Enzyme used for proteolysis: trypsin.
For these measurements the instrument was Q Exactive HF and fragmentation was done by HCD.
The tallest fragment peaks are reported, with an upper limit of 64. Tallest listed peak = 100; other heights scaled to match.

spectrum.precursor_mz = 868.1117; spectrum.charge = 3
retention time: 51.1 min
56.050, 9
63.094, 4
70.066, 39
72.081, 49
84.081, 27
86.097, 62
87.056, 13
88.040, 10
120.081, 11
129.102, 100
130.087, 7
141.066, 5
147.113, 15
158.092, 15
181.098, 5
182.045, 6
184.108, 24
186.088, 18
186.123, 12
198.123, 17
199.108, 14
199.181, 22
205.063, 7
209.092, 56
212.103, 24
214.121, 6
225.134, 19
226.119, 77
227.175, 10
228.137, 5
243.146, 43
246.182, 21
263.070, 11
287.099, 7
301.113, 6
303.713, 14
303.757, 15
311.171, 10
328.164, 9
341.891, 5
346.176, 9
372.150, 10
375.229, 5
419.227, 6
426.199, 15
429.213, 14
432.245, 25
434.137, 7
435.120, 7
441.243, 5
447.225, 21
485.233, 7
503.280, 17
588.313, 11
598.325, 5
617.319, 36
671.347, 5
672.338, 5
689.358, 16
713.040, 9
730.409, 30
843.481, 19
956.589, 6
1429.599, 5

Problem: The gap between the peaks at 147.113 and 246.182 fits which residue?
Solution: The interval measures 99.069 and matches valine (V), residue mass 99.068.

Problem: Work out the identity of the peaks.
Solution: 147.113 y1 | 246.182 y2 | 375.229 y3 | 432.245 y4 | 503.280 y5 | 617.319 y6 | 730.409 y7 | 843.481 y8 | 956.589 y9 | 243.146 b2 | 441.243 b4 | 588.313 b5 | 689.358 b6 | 129.102 y1-18 | 130.087 y1-17 | 225.134 b2-18 | 226.119 b2-17 | 671.347 b6-18 | 672.338 b6-17 | 87.056 a1 | 158.092 NA-28 internal | 181.098 PT-18 internal | 184.108 PN-28 internal | 186.088 NA internal | 186.123 NV-28 internal | 199.108 PT internal | 199.181 II-28 internal | 205.063 M[+15.9949]G internal | 212.103 PN internal | 214.121 NV internal | 227.175 II internal | 263.070 DM[+15.9949] internal | 287.099 GDN internal | 311.171 PNV internal | 328.164 PTF-18 internal | 346.176 PTF internal | 372.150 NAGE internal | 426.199 PNVD internal | 434.137 M[+15.9949]GDN internal | 435.120 DM[+15.9949]GD internal | 447.225 PTFT internal | 70.066 immonium P | 72.081 immonium V | 84.081 immonium K-17 | 86.097 immonium L/I | 88.040 immonium D | 120.081 immonium F

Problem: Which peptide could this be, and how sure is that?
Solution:
1) NKPTFTPNVDM[+15.9949]GDNVIIINAGEVK - secure

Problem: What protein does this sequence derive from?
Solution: Large ribosomal subunit protein uL13 (rplM, A0A3F3H1N0), residues 41 to 64.

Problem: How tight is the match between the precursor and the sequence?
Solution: The theoretical m/z is 868.1109, which gives an error of +0.9 ppm.